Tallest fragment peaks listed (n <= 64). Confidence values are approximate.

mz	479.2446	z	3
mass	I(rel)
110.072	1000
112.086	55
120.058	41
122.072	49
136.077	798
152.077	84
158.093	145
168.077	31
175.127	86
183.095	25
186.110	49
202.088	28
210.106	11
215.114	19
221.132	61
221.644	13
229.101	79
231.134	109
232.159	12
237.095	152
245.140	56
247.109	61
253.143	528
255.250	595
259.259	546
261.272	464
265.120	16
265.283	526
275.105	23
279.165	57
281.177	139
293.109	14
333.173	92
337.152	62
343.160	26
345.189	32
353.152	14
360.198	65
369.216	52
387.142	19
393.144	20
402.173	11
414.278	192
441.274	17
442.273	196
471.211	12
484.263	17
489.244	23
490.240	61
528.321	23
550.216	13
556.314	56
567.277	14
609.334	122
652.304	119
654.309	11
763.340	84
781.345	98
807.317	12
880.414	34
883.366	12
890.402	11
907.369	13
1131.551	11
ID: (+304.21)-HNVEYEQGR (firm, 99%)
Calculated mass: 1434.7176 Da
Taxon: Cricetulus griseus
Measured neutral mass: 1434.712 Da
Order taken from the database: Q7-R9
Peak assignments: imm H = 110.072 | imm R-NH3 = 112.086 | imm Y = 136.077 | y1-NH3 = 158.093 | y2-NH3 = 215.114 | int(NVE) = 343.160 | y3 = 360.198 | a1 = 414.278 | b1 = 442.273 | y4 = 489.244 | a2 = 528.321 | int(EYEQ) = 550.216 | b2 = 556.314 | y5 = 652.304 | y6-H2O = 763.340 | y6 = 781.345 | y7 = 880.414

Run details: Source species: Cricetulus griseus. Experimental condition: run type: fraction series; strain: CHO-K1 GS; material: cells; extract: tryptic peptides, high pH reversed-phase fraction; fraction: fraction 1. Digestion: trypsin. The instrument in this experiment was timsTOF Pro.